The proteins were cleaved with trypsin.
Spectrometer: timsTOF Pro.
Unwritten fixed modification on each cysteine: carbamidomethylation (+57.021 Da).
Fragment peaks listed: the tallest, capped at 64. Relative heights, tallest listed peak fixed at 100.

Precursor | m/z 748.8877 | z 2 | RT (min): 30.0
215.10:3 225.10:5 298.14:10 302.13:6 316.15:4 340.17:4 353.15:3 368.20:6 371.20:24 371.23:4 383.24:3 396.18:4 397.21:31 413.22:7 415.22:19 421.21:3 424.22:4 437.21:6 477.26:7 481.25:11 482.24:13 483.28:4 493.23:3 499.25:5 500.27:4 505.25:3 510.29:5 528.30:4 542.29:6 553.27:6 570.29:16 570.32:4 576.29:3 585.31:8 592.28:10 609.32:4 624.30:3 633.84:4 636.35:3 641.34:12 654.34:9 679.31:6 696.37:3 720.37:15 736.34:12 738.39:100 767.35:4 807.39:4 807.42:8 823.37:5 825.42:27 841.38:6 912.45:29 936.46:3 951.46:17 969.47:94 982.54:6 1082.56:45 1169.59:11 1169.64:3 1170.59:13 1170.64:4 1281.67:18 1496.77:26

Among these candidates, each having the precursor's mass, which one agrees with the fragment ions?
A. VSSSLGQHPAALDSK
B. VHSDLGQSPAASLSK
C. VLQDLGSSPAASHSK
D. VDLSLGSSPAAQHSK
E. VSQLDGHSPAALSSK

Selected: D, VDLSLGSSPAAQHSK.

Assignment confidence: secure
Explained peaks:
215.10: b2
225.10: int. HS
316.15: int. DLS
371.20: y3
371.23: int. LSLG
397.21: b4-H2O
413.22: y8^2+
415.22: b4
481.25: y4-H2O
482.24: y4-NH3
499.25: y4
510.29: b5-H2O
528.30: b5
553.27: y5-NH3
570.29: y5
576.29: y12-H2O^2+
592.28: int. PAAQHS
641.34: y6
654.34: b7-H2O
720.37: y7-H2O
738.39: y7
807.42: y8-H2O
825.42: y8
912.45: y9
951.46: y10-H2O
969.47: y10
1082.56: y11
1169.59: y12
1170.59: y12 M+1
1496.77: parent